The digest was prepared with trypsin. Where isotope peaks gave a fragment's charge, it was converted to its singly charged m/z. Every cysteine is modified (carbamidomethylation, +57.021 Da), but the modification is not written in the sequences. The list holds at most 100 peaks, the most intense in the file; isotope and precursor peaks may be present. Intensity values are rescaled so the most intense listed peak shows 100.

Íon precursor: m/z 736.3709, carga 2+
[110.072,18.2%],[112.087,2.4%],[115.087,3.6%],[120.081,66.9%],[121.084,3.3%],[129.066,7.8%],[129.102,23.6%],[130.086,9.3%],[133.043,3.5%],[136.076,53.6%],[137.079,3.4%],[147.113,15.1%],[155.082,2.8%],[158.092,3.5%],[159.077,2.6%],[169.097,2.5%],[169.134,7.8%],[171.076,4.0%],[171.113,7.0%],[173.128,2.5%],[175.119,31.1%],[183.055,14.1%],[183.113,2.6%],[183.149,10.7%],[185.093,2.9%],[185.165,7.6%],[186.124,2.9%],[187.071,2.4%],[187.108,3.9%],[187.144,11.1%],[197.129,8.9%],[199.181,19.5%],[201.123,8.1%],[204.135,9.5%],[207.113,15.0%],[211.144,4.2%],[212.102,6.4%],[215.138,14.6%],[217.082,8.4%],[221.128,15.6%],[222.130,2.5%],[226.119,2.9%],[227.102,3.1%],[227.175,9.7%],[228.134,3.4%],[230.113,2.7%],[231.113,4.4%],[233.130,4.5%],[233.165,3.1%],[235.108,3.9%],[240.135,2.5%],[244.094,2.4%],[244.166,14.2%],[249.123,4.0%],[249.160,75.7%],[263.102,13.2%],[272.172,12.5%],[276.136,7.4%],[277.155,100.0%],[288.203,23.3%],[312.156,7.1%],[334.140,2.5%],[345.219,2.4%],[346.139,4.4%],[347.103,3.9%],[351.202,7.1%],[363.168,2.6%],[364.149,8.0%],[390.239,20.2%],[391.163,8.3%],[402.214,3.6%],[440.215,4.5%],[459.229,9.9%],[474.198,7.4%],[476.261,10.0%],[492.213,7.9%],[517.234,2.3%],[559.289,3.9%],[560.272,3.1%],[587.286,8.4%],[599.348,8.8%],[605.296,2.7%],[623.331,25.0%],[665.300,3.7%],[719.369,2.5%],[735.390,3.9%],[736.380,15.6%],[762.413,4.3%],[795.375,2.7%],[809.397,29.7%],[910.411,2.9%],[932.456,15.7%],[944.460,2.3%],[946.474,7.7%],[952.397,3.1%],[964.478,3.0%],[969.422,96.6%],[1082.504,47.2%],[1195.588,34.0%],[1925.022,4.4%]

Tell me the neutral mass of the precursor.
1470.727 Da. Working: subtract the proton mass 1.00728 from the m/z, then multiply by 2.

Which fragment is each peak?
y1 +R = 175.119, y4 +GPF = 476.261, y5 +F = 623.331, y7 +GE = 809.397, y8 +C = 969.422, y9 +I = 1082.504, y10 +L = 1195.588, b2 +IY = 277.155, b3 +L = 390.239, y1-NH3 = 158.092, y3-NH3 = 402.214, y4-NH3 = 459.229, y8-NH3 = 952.397, a2 = 249.160, int(GP) = 155.082, int(GE-CO) = 159.077, int(GE) = 187.071, int(LI-CO) = 199.181, int(LI) = 227.175, int(GEF) = 334.140, int(CGE) = 347.103, int(GEFG) = 391.163, imm R-NH3 = 112.087, imm F = 120.081, imm C(cam) = 133.043, imm Y = 136.076, imm F isotope = 121.084, imm Y isotope = 137.079

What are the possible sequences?
IYLICGEFGPFR (99%)